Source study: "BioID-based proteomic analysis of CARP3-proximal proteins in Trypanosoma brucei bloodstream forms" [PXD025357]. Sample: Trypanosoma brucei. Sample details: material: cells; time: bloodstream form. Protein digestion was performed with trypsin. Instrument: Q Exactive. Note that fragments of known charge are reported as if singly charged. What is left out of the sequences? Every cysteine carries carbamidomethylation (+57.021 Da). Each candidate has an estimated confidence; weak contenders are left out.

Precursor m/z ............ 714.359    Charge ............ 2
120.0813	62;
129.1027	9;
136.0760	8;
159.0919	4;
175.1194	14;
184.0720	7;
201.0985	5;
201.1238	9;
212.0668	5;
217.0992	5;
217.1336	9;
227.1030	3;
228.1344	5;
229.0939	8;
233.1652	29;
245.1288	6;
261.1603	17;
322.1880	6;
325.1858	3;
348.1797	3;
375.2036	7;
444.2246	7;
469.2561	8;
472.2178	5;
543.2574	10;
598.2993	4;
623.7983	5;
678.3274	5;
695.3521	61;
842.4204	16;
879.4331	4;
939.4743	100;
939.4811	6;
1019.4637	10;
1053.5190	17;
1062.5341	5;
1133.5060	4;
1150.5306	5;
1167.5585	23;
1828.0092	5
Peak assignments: 175.1194 [y1 +R]; 322.1880 [y2 +F]; 469.2561 [y3 +F]; 598.2993 [y4 +E]; 695.3521 [y5 +P]; 348.1797 [y5++]; 842.4204 [y6 +F]; 939.4743 [y7 +P]; 1053.5190 [y8 +N]; 1167.5585 [y9 +N]; 261.1603 [b2 +FL]; 375.2036 [b3 +N]; 678.3274 [y5-NH3]; 1150.5306 [y9-NH3]; 472.2178 [b4-NH3]; 233.1652 [a2]; 201.0985 [int(NN-CO)]; 217.1336 [int(PF-CO)]; 227.1030 [int(PE)]; 228.1344 [int(LN)]; 229.0939 [int(NN)]; 245.1288 [int(PF)]; 120.0813 [imm. F]
Putative peptide: FLNNPFPEFFR, probability 0.99
Modifications: none; Intensity explained: 80%; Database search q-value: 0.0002; Species: Trypanosoma brucei